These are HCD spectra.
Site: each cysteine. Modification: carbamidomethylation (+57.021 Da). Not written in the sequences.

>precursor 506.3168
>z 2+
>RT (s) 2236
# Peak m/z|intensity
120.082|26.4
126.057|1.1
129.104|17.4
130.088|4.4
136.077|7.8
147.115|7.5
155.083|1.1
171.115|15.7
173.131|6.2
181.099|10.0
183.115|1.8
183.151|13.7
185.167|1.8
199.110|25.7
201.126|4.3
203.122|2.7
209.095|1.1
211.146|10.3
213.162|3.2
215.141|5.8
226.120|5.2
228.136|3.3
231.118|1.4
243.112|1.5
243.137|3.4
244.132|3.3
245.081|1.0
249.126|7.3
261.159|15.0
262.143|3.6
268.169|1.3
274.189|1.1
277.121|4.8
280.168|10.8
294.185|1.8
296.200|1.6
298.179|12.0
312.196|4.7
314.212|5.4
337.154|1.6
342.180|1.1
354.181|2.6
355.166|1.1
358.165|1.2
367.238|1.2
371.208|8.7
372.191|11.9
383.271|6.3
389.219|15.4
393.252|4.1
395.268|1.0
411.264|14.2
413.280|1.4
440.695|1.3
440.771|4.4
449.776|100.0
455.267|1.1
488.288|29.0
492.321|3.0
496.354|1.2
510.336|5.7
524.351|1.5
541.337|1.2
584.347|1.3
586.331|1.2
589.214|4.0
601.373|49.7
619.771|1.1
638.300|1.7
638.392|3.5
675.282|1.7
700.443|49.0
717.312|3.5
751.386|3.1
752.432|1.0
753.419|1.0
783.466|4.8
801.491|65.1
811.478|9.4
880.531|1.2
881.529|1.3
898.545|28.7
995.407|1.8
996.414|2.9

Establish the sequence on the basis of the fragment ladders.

At charge 2+, a precursor m/z of 506.3168 gives a neutral mass of 1010.619 Da.

y series, read from the C-terminus, beginning at water plus a proton (19.018):
y1 147.115: +128.097 = K
y2 261.159: +114.044 = N
y3 389.219: +128.060 = Q
y4 488.288: +99.069 = V
y5 601.373: +113.085 = L/I
y6 700.443: +99.070 = V
y7 801.491: +101.048 = T
y8 898.545: +97.054 = P
Difference between MH+ and the last y ion: 113.08 = L/I

b ladder (N-terminus first), start = proton (1.007):
b2 211.146: +210.139 = a mass that would fit L/I + P
b3 312.196: +101.050 = T
b4 411.264: +99.068 = V
b5 524.351: +113.087 = L/I

The spectrum is assigned to IPTVLVQNK, calculated mass 1010.612 Da. Caveat: nothing in these steps tells L from I.

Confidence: secure, 99%
Ions assigned:
449.78 → y(8)++
801.49 → y(7)
601.37 → y(5)
700.44 → y(6)
488.29 → y(4)
898.55 → y(8)
199.11 → internal PT
129.10 → y(1)-H2O
171.12 → internal PT-CO
389.22 → y(3)
261.16 → y(2)
411.26 → b(4)
183.15 → a(2)
298.18 → internal PTV
372.19 → y(3)-NH3
280.17 → internal PTV-H2O
211.15 → b(2)
181.10 → internal PT-H2O
371.21 → y(3)-H2O
147.12 → y(1)
383.27 → a(4)
173.13 → internal TV-CO
510.34 → internal PTVLV
314.21 → internal TVL
312.20 → b(3)
130.09 → y(1)-NH3
440.77 → y(8)-H2O++
201.13 → internal TV
393.25 → b(4)-H2O
638.39 → internal PTVLVQ
244.13 → y(2)-NH3
228.14 → internal VQ
213.16 → internal VL
185.17 → internal VL-CO
183.12 → internal TV-H2O
294.19 → b(3)-H2O
296.20 → internal TVL-H2O
243.11 → internal QN
524.35 → b(5)
413.28 → internal TVLV
881.53 → y(8)-H2O M+1
584.35 → y(5)-NH3
496.35 → a(5)
880.53 → y(8)-H2O
455.27 → internal LVQN
342.18 → internal VQN